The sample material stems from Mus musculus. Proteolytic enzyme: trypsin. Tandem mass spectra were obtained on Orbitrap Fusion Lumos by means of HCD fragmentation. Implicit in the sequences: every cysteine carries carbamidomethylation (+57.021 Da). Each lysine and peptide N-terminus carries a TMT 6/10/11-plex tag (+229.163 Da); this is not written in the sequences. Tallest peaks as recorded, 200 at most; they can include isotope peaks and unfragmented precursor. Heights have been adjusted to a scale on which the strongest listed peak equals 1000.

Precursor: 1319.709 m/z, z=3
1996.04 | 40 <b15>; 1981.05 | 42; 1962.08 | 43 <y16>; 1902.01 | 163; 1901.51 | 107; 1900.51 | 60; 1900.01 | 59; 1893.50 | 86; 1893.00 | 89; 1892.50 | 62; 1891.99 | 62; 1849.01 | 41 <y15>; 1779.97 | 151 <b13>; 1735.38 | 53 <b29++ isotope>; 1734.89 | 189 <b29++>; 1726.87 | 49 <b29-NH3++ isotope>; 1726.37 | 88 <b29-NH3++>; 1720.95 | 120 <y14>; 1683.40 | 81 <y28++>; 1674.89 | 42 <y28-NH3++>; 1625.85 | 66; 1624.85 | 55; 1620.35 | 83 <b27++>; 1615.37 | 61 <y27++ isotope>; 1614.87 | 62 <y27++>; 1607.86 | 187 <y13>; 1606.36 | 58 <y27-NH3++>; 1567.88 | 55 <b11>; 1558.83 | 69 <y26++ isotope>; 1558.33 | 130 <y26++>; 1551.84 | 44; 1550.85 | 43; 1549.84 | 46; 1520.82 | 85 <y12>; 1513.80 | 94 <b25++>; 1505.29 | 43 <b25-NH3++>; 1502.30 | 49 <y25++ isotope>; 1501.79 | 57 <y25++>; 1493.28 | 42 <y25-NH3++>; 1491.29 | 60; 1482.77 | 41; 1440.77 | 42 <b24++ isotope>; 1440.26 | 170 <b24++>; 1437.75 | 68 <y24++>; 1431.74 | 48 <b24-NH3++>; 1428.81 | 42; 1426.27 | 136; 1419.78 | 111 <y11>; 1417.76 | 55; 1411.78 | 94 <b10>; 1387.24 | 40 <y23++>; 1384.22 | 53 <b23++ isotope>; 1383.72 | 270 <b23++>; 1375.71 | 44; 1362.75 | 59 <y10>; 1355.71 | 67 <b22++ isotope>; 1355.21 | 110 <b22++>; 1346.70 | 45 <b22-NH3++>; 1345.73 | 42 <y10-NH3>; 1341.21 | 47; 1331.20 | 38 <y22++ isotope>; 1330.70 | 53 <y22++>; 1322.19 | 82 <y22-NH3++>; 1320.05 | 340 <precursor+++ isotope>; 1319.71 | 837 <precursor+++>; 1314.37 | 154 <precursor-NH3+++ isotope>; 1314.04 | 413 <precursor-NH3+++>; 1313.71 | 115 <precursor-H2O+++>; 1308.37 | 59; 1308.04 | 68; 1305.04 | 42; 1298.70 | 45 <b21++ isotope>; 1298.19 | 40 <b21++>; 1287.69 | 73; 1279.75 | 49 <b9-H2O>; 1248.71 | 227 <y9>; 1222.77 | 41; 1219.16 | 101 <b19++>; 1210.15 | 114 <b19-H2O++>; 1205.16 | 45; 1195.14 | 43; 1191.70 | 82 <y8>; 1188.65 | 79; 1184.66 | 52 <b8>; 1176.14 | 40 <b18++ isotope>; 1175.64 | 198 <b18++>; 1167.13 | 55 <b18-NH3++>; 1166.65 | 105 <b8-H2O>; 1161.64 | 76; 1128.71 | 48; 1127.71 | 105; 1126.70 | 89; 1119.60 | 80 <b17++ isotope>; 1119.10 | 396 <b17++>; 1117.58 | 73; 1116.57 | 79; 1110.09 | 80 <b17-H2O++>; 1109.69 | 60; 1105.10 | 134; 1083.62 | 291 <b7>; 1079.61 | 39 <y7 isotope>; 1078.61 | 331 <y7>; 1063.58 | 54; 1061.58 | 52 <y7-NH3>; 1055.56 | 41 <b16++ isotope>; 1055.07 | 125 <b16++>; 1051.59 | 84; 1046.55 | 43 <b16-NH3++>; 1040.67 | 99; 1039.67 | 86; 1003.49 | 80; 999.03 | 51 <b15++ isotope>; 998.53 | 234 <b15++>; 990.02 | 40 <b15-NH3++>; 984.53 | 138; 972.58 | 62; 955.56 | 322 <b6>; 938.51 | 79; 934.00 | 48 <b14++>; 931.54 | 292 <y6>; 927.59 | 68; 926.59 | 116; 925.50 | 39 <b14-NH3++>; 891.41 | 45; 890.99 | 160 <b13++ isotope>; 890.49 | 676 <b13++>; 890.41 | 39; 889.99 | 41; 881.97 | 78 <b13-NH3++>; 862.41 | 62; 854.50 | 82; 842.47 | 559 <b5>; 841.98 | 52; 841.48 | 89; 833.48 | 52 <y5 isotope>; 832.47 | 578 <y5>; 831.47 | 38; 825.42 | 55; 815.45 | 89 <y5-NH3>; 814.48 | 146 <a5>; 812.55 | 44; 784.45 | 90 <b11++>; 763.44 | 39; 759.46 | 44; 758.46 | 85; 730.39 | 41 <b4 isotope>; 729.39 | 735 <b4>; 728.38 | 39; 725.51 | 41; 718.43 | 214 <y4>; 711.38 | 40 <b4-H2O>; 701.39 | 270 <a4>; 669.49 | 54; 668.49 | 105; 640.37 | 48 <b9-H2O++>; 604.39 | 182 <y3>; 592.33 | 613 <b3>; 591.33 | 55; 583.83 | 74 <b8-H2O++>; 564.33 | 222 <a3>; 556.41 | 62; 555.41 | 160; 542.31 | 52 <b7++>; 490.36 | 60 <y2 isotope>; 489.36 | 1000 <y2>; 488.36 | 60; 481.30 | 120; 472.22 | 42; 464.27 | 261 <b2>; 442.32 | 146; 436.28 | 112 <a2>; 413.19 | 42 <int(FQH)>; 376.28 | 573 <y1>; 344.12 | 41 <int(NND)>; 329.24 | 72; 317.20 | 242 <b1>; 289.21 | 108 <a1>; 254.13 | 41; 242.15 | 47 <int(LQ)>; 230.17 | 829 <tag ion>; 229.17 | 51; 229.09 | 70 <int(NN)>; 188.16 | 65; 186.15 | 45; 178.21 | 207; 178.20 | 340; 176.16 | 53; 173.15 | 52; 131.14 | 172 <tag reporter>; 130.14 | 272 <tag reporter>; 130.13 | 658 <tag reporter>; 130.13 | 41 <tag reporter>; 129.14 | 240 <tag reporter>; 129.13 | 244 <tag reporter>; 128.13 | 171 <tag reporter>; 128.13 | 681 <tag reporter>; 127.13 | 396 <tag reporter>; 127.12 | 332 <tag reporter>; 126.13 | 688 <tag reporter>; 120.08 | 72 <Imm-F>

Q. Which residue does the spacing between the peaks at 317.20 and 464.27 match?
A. The difference is 147.07, which corresponds to phenylalanine (F), residue mass 147.07.

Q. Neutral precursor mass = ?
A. Applying (m/z − 1.00728) × 3 yields 3956.105 Da.

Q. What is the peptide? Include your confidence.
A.
1) SFQHLLQTLNRPDSELQLSTGNGLFVNNDLK - 99%

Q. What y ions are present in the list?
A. y1, y2, y3, y4, y5, y6, y7, y8, y9, y10, y11, y12, y13, y14, y15, y16, y22, y23, y24, y25, y26, y27 and y28.

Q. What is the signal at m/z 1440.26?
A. The m/z 1440.26 peak is b24++, meaning the first 24 residues (SFQHLLQTLNRPDSELQLSTGNGL), charge 2+.

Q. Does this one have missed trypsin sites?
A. None present.